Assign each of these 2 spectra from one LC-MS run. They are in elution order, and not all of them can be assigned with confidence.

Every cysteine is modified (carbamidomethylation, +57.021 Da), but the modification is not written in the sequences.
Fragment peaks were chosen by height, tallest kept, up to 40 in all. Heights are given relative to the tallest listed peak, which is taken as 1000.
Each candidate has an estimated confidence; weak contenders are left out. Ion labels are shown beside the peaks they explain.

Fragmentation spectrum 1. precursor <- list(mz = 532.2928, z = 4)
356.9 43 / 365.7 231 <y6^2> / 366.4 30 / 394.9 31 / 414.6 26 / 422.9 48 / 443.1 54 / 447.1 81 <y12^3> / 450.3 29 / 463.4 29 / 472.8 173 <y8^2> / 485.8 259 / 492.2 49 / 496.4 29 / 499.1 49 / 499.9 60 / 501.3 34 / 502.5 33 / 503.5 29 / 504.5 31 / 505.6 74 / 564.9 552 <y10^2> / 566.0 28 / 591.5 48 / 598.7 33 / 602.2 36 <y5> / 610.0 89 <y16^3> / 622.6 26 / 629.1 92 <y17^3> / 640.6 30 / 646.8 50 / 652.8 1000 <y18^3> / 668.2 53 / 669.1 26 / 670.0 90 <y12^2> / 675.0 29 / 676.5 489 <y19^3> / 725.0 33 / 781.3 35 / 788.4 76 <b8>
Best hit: VAAGHE[Dehydrated]LQPLAIVDQRPSSR
How sure: fair, 80%

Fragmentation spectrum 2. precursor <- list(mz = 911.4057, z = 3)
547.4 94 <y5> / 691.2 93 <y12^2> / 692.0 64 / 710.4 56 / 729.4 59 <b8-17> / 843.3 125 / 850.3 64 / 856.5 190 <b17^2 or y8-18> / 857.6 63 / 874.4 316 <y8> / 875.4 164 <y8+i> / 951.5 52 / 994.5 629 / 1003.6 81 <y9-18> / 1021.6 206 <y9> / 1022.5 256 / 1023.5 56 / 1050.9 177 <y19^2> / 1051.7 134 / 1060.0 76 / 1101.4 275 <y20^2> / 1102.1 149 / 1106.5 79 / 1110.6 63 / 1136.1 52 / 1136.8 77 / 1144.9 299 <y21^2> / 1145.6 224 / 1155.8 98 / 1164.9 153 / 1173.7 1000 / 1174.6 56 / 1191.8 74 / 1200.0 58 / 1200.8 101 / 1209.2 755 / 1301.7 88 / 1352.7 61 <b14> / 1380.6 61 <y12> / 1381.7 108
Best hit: MGQAGSTISNS[Dehydrated]HAQPFDFPDDSQNAK
How sure: speculative, 10%
Other candidates: MGQAGSTIS[Dehydrated]NSHAQPFDFPDDSQNAK [speculative, 10%]; MGQAGST[Dehydrated]ISNSHAQPFDFPDDSQNAK [speculative, 10%]
The peaks do not settle the modification site.

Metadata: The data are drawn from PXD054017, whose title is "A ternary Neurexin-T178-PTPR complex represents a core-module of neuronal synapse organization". Species in the dataset: Mus musculus and Rattus norvegicus. Multi-epitope affinity purifications with many antibodies against synaptic proteins, using solubilized mouse brain membranes, were analysed by label-free MS to map trans-synaptic protein networks; IgG and target-knockout APs serve as negative controls. Knockdown of the tetraspanin T178B in cultured neurons tested its role in the Neurexin-T178-PTPR core module. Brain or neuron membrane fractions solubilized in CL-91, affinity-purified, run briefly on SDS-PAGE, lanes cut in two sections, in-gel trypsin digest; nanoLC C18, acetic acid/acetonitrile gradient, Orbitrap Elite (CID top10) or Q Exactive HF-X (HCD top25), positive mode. Sample details: material: brain membrane fraction; treatment: affinity purification with anti-TAFA1; method: Orbitrap Elite, CID top10. Protein cleavage by trypsin. The spectra were recorded with CID fragmentation. Expect fragment mass errors of up to 0.5 m/z.